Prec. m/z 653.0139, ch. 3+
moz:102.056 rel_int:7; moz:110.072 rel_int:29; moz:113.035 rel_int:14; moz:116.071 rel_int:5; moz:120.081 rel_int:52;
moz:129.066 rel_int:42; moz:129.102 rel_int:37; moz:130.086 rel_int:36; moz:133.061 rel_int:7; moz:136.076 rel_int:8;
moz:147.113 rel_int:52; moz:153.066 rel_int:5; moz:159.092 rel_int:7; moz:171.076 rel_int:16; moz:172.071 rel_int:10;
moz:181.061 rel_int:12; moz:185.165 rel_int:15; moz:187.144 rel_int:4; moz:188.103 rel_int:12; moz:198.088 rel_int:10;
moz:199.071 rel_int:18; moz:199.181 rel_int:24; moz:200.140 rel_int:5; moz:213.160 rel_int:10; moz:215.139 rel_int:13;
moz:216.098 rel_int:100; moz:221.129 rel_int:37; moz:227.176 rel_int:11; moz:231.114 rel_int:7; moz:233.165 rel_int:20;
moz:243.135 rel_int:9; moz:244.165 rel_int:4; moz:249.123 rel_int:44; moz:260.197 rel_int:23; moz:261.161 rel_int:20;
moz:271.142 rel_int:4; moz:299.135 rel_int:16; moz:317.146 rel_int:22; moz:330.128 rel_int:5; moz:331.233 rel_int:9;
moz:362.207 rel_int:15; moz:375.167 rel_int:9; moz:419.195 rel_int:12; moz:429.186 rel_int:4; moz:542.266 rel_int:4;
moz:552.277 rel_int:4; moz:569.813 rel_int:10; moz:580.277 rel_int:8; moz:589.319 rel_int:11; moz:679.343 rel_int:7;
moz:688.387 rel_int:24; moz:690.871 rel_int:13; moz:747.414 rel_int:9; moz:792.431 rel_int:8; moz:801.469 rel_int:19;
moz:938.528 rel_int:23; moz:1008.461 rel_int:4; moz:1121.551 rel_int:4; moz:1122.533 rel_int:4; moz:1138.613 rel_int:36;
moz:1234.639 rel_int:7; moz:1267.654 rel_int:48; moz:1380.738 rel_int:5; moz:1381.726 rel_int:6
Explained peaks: 147.113 = y1; 260.197 = y2; 331.233 = y3; 589.319 = y5; 688.387 = y6; 801.469 = y7; 938.528 = y8; 1138.613 = y10; 569.813 = y10^2+; 1267.654 = y11; 1380.738 = y12; 690.871 = y12^2+; 747.414 = y13^2+; 216.098 = b2; 317.146 = b3; 129.102 = y1-18; 130.086 = y1-17; 198.088 = b2-18; 199.071 = b2-17; 299.135 = b3-18; 188.103 = a2; 185.165 = int LV-28; 199.181 = int LI-28; 213.160 = int LV; 215.139 = int IE-28; 221.129 = int TF-28; 227.176 = int LI; 231.114 = int TF-18; 233.165 = int FL-28; 243.135 = int IE; 249.123 = int TF; 261.161 = int FL; 330.128 = int EGE(+14.02); 362.207 = int TFL; 102.056 = imm E; 110.072 = imm H; 120.081 = imm F
Interpretation: TNTFLIEGE(+14.02)HLVEEALK, probability 90%
Modifications: methylation on E9 | Formula: C88H141N21O29 | Explained intensity: 79% | Protein: 23S rRNA (guanosine(2553)-2'-O)-methyltransferase RlmP (rlmP, P94538) | Position in protein: 27-43 | Organism: Bacillus subtilis | Observed mass: 1956.020 Da | Residues whose order the peaks leave open: T1-N2, G8-E9

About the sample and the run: Sample: Bacillus subtilis subsp. subtilis str. 168. Sample details: strain: 168. The proteins were cleaved with trypsin. Instrument | Q Exactive.